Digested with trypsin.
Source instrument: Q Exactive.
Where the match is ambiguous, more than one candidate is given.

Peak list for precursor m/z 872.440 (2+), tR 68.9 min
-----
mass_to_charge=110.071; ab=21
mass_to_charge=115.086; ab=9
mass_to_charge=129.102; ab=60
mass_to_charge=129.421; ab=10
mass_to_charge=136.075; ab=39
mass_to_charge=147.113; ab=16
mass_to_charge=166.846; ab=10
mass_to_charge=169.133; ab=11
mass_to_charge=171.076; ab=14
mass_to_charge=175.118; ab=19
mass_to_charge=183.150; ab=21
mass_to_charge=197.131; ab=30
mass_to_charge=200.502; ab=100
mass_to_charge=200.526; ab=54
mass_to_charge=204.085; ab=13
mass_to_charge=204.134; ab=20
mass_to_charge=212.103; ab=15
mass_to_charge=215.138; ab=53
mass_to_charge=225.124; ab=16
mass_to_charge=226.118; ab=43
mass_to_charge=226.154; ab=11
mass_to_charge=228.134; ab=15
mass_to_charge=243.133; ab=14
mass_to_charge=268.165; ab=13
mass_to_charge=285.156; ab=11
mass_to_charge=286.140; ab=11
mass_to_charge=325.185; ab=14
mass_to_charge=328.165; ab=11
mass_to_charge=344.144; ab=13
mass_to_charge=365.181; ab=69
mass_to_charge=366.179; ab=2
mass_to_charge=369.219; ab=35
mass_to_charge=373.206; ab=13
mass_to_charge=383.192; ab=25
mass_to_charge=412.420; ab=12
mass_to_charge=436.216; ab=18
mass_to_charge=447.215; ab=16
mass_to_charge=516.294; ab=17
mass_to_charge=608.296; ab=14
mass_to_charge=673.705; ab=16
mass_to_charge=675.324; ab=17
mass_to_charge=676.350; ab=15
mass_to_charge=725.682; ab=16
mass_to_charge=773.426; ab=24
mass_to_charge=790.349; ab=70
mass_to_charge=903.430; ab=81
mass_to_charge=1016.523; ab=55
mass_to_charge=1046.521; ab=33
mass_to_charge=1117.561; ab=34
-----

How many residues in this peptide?
The peptide has 16 residues.

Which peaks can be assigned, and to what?
903.430 is y8, 790.349 is y7, 129.102 is y1-H2O, 1016.523 is y9, 215.138 is a2, 383.192 is b4-H2O, 204.134 is y2, 675.324 is y6, 447.215 is y4, 225.124 is b2-H2O, 147.113 is y1, 243.133 is b2, 344.144 is int IDD

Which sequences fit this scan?
- EIGTAQQIIDDINEGK: 0.99

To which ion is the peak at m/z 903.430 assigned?
Peak at m/z 903.430, assigned y8: the last 8 residues (IDDINEGK), charge 1+.

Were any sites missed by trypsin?
No, none.